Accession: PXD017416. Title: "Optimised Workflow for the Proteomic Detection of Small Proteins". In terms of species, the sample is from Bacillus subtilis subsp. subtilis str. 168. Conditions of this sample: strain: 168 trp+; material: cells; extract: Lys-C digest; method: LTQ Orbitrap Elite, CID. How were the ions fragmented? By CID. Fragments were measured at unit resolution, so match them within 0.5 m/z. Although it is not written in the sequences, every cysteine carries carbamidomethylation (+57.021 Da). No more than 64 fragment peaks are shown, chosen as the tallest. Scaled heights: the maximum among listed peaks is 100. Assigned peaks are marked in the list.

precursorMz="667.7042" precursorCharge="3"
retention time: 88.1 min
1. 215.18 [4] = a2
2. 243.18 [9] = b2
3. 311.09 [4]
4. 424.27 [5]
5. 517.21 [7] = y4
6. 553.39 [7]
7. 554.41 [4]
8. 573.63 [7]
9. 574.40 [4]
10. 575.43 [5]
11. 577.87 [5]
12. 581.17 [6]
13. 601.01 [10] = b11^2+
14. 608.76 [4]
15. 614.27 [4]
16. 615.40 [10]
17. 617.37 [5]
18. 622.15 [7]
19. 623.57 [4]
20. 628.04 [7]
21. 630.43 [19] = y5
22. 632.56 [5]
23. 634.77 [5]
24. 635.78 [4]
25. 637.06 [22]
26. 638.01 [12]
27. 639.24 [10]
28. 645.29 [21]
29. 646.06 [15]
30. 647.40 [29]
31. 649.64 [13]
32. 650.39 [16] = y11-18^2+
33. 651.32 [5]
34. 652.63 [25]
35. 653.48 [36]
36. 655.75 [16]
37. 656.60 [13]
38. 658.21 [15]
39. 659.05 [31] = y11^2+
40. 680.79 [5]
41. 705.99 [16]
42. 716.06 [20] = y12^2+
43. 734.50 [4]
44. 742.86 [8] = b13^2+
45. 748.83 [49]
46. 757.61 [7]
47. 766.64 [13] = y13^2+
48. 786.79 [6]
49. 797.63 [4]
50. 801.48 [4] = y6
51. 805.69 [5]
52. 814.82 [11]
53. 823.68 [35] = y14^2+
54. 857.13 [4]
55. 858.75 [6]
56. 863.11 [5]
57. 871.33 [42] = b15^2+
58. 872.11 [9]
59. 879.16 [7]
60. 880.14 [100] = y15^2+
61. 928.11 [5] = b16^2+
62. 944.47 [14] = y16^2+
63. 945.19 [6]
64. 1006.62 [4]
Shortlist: {"IELNTLGRDTSK[Carbamyl]LEQIK": 0.85, "other": 0.15}
PTMs: carbamylation on K12; Mass error: +0.3 ppm; Bonds covered: 11 of 16; Protein: Asparagine--tRNA ligase (asnS, P39772); Protein positions: 255-271